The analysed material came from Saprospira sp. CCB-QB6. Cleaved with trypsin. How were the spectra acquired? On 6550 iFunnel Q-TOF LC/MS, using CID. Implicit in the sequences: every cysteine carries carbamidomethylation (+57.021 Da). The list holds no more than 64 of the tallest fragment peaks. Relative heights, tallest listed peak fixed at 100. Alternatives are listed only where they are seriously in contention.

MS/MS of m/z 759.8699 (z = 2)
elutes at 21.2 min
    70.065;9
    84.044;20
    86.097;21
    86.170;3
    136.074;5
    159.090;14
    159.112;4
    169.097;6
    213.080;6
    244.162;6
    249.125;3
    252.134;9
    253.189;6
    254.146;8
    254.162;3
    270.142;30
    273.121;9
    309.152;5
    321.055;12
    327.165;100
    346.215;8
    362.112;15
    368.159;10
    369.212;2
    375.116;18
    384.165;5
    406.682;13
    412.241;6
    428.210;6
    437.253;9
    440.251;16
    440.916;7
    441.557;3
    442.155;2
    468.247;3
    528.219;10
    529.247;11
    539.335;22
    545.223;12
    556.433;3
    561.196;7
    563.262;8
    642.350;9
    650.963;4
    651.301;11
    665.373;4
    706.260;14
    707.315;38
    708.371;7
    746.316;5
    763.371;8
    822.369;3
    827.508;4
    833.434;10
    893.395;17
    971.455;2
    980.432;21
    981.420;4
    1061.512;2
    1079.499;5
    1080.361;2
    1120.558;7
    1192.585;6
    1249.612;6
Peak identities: 346.215 y(3) +AQK | 563.262 y(5) +GC | 707.315 y(7) +GS | 893.395 y(8) +W | 980.432 y(9) +S | 1079.499 y(10) +V | 1192.585 y(11) +I | 1249.612 y(12) +G | 270.142 b(2) +(+27.99)-LQ | 327.165 b(3) +G | 440.251 b(4) +I | 252.134 b(2)-H2O | 309.152 b(3)-H2O | 362.112 int. GSGC | 84.044 imm Q-NH3 | 86.097 imm L/I | 159.090 imm W
Leading candidate: (+27.99)-LQGIVSWGSGCAQK
Assignment confidence: high, 90%
PTMs: formylation on the N-terminus
Formula: C65H103N19O21S
Theoretical neutral mass: 1517.7297 Da
Share of listed intensity explained: 51%
Bonds covered: 8 of 13
Protein: Serine protease 1 (PRSS1, P00760)
Order not fixed by the main ion series: L1-Q2, G8-S9, G10-C11, A12-K14